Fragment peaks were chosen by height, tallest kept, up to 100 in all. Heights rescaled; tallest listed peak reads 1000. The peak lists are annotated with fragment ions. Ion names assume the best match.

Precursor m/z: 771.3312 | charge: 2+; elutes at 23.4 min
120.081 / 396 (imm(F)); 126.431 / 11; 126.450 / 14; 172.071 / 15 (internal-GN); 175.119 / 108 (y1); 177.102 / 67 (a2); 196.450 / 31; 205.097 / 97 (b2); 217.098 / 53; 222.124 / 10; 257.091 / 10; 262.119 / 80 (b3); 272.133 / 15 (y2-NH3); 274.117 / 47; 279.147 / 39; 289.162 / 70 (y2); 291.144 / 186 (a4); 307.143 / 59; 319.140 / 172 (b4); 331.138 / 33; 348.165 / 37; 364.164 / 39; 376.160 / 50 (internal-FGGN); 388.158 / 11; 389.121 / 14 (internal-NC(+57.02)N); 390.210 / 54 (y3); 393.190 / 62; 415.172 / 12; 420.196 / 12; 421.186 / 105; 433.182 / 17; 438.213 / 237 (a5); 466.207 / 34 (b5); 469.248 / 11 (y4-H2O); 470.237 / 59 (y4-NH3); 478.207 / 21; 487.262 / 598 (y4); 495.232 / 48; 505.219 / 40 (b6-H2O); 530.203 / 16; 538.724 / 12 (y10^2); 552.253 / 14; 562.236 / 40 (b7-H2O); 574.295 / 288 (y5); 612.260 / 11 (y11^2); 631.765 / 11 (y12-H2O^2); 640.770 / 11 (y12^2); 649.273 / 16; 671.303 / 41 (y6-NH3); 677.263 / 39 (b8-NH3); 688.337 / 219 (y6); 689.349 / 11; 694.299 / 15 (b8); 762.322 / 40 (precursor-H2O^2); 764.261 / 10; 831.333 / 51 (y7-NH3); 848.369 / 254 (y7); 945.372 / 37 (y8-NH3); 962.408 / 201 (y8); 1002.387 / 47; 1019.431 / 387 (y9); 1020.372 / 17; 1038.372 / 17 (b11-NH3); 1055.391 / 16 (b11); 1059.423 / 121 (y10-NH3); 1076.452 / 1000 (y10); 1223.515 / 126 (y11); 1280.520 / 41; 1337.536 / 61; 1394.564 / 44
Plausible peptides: {"FGGGFGGNC(+57.02)NSPTNR": "99%"}
Molecular formula: C63H92N22O22S; Cleavages seen: 13 of 14; Precursor neutral mass: 1540.648 Da

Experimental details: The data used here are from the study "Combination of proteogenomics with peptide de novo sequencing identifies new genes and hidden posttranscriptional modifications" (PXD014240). Species sampled: Sordaria macrospora. Sample conditions: strain: R19027 (wild type); genotype: wild type; genome: PRJNA391581; material: mycelium; time: 7 days; medium: BMM liquid medium; method: trypsin digestion, pH 8. The proteins were cleaved with trypsin.